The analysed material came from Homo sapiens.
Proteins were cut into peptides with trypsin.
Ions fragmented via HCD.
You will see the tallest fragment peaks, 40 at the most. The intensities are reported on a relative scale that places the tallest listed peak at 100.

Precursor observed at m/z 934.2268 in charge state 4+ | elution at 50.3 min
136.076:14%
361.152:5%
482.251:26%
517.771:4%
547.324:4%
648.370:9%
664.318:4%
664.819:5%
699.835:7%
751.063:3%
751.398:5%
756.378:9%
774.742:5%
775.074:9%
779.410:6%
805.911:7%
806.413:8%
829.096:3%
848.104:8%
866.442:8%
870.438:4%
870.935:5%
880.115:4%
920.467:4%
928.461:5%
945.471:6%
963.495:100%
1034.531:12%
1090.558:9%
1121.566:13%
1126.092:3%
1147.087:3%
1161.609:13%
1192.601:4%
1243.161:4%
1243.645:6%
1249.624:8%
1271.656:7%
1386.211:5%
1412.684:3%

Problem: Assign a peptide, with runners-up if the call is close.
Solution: YWKEHHFEGIALVEKALQAAYGASAPSMTSATLR (99%)

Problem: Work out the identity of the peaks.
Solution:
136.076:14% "Imm-Y"
361.152:5% "none"
482.251:26% "y9 2+"
517.771:4% "y10 2+"
547.324:4% "y5"
648.370:9% "y6"
664.318:4% "b10 2+"
664.819:5% "b10 2+ isotope"
699.835:7% "b11 2+"
751.063:3% "b19 3+"
751.398:5% "b19 3+ isotope"
756.378:9% "b12 2+"
774.742:5% "b20 3+"
775.074:9% "b20 3+ isotope"
779.410:6% "y7"
805.911:7% "b13 2+"
806.413:8% "b13 2+ isotope"
829.096:3% "b21 3+"
848.104:8% "b22 3+"
866.442:8% "y8"
870.438:4% "b14 2+"
870.935:5% "b14 2+ isotope"
880.115:4% "none"
920.467:4% "none"
928.461:5% "none"
945.471:6% "none"
963.495:100% "y9"
1034.531:12% "y10"
1090.558:9% "none"
1121.566:13% "y11"
1126.092:3% "b19 2+"
1147.087:3% "none"
1161.609:13% "b20 2+"
1192.601:4% "y12"
1243.161:4% "none"
1243.645:6% "none"
1249.624:8% "y13"
1271.656:7% "b22 2+"
1386.211:5% "b25 2+"
1412.684:3% "y14"

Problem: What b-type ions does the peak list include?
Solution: b10, b11, b12, b13, b14, b19, b20, b21, b22 and b25.